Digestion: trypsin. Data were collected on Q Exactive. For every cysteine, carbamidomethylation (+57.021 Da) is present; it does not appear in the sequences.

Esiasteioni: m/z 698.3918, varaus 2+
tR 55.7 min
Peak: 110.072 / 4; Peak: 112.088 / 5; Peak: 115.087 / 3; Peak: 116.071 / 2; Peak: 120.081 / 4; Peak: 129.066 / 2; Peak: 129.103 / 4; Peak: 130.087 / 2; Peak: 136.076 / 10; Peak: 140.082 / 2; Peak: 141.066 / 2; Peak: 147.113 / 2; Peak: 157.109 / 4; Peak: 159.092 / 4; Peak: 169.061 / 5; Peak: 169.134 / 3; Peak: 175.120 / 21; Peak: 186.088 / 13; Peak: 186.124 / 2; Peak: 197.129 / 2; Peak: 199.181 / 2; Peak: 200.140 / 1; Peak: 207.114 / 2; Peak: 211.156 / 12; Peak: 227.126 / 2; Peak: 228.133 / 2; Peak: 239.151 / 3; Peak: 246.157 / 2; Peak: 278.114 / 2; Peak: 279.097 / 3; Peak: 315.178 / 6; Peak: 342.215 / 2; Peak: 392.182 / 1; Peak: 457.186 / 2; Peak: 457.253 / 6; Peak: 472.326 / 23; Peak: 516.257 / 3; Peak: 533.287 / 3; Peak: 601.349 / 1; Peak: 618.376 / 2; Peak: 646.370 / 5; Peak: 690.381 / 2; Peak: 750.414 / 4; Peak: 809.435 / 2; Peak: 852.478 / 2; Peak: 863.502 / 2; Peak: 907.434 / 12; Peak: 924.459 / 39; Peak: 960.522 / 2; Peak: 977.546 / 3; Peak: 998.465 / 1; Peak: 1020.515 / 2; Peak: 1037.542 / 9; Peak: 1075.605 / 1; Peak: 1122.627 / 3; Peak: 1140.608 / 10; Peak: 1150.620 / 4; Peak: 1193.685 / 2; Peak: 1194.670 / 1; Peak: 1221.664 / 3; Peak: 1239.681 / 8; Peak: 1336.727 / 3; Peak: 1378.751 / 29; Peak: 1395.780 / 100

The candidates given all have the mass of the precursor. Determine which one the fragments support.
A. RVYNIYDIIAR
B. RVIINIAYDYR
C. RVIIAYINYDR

A fits best.

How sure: secure
Marked peaks:
- precursor, 1395.78
- b7, 924.46
- y4, 472.33
- y1, 175.12
- b7-NH3, 907.43
- imm. Y, 136.08
- y9, 1140.61
- b8, 1037.54
- y10, 1239.68
- b5-NH3^2, 315.18
- imm. R-NH3, 112.09
- b5, 646.37
- y1-H2O, 157.11
- b9, 1150.62
- y6, 750.41
- a9, 1122.63
- b4, 533.29
- b4-NH3, 516.26
- b2-NH3, 239.15
- y8, 977.55
- int. YD, 279.10
- b10, 1221.66
- b6, 809.44
- y3-NH3, 342.22
- b8-NH3, 1020.52
- y2, 246.16
- a5, 618.38
- int. NI, 228.13
- int. YN, 278.11
- y7, 863.50
- y8-NH3, 960.52
- int. IYD, 392.18
- int. NI-CO, 200.14